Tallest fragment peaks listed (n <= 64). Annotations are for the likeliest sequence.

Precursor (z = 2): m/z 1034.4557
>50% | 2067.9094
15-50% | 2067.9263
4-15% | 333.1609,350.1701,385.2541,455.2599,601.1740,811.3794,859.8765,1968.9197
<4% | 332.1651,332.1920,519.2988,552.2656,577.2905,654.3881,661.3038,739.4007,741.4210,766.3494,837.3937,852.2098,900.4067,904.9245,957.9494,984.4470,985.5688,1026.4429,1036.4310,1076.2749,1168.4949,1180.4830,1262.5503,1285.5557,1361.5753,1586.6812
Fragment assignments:
385.2541 → y3
766.3494 → y6
837.3937 → y7
984.4470 → y8
1262.5503 → y10
859.8765 → y14²⁺
350.1701 → b3
577.2905 → b5
739.4007 → y7-H3PO4
900.4067 → y15-H2O²⁺
332.1651 → b3-H2O
1285.5557 → b11-NH3
2067.9094 → p
Rank 1: YSVLNNDDYFADVS[Phospho]PLR
Estimated probability: 0.90
Alternative assignments: none in contention
Modified residues: phosphorylation on S14 | Elemental formula: C89H131N22O33P | Monoisotopic mass: 2066.8987 Da | Precursor error: -0.9 ppm | Explained intensity: 54% | Bonds covered: 7 of 16 | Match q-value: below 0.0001 | Taxon: Homo sapiens | Precursor neutral mass: 2066.897 Da | Order not shown by the fragments: Y1-V3, L4-N5, N6-D7, D8-Y9, D12-S14, P15-R17

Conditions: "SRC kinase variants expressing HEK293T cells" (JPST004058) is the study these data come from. The sample is from Homo sapiens. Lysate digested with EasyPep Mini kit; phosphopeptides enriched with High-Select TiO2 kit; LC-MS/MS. Experimental condition: strain: HEK293T; material: cell lysate; extract: TiO2 phosphopeptide enrichment; genotype: GFP only (control). The proteins were cleaved with trypsin.